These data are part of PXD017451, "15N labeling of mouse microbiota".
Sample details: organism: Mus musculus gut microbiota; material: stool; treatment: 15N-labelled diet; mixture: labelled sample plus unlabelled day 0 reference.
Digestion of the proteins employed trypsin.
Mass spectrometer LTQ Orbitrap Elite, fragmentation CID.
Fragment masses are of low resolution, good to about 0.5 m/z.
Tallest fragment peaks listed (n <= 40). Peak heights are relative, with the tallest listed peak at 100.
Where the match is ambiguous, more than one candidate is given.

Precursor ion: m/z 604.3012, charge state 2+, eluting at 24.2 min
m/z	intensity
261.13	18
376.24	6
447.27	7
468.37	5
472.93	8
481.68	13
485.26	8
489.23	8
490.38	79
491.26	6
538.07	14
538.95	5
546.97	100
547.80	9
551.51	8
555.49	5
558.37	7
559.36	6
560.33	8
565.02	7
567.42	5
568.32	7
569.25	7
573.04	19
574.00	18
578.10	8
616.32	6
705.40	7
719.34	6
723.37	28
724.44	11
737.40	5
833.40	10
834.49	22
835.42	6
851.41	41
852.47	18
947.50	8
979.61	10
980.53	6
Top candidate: DIKQEFADGGK (99%)
Molecular formula: C52H82N14O19; Theoretical neutral mass: 1206.5881 Da; Bond coverage: 7 of 10; Measured neutral mass: 1206.588 Da; Peptide ends: one end was not made by the enzyme; Residues the ladder does not order: E5-F6, G9-K11
Annotated peaks: y10^2+ = 546.97; y9^2+ = 490.38; y8 = 851.41; y7 = 723.37; y8 M+1 = 852.47; y3 = 261.13; y7 M+1 = 724.44; y8-H2O = 833.40; y9 = 979.61; b4 = 485.26; b8 = 947.50; y7-H2O = 705.40; y5 = 447.27; y4 = 376.24; y9 M+1 = 980.53; b4-NH3 = 468.37